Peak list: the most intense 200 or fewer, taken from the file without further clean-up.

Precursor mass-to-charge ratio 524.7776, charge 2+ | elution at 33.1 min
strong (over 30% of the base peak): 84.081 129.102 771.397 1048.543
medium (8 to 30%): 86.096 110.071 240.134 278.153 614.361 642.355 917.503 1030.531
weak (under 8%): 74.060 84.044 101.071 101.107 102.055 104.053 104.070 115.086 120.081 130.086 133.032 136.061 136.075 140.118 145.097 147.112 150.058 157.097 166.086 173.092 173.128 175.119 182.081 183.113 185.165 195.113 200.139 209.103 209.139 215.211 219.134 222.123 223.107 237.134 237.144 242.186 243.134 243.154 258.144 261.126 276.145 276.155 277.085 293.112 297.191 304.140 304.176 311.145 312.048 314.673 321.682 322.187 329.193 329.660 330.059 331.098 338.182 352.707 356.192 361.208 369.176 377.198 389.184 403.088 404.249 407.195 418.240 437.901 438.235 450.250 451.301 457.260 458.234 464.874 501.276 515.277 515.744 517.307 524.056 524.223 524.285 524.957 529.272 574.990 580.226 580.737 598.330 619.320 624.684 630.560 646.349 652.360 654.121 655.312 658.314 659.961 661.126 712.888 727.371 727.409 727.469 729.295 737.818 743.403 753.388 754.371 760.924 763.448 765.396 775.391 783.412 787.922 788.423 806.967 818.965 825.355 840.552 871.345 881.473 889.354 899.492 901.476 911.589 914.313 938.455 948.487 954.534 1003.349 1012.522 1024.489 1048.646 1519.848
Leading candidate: TAREAIEKM
Confidence in the match: 99%
Close rivals: none in contention
PTMs: none | Molecular formula: C43H77N13O15S | Monoisotopic mass: 1047.5383 Da | Share of listed intensity explained: 47% | Cleavages seen: 7 of 8 | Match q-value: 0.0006 | Protein match: Transcription factor IIIB 90 kDa subunit (BRF1, Q92994) | Location: 520-528 | Species: Homo sapiens | Observed mass: 1047.541 Da
Assignments:
a(1)	74.060
Imm-E-H2O	84.044
Imm-K-NH3	84.081
Imm-L/I	86.096
Imm-K	101.107
Imm-E	102.055
Imm-M	104.053
a(2)	145.097
y(1)	150.058
b(2)	173.092
y(2)-NH3	261.126
y(2)	278.153
b(6)^2	321.682
b(3)	329.193
b(7)-H2O^2	377.198
y(3)-H2O	389.184
y(3)	407.195
b(8)^2	450.250
b(4)	458.234
a(5)	501.276
b(5)	529.272
a(6)	614.361
b(6)	642.355
a(7)	743.403
b(7)-H2O	753.388
b(7)-NH3	754.371
b(7)	771.397
b(8)-H2O	881.473
b(8)	899.492
prec	1048.543

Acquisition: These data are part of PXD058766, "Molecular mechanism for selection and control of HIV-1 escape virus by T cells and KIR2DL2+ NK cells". Species listed for the study: Homo sapiens and Human immunodeficiency virus 1. The sample: strain: CD4.221-C*12:02; material: B lymphoblastoid cells; treatment: HIV-1 NL4-3 infection; genotype: virus wild type; time: 3 days post infection; extract: HLA class I peptides (W6/32 immunoprecipitation); fraction: odd fraction pool. Take into account that no protease digestion was applied to these peptides. For these measurements the instrument was Q Exactive HF.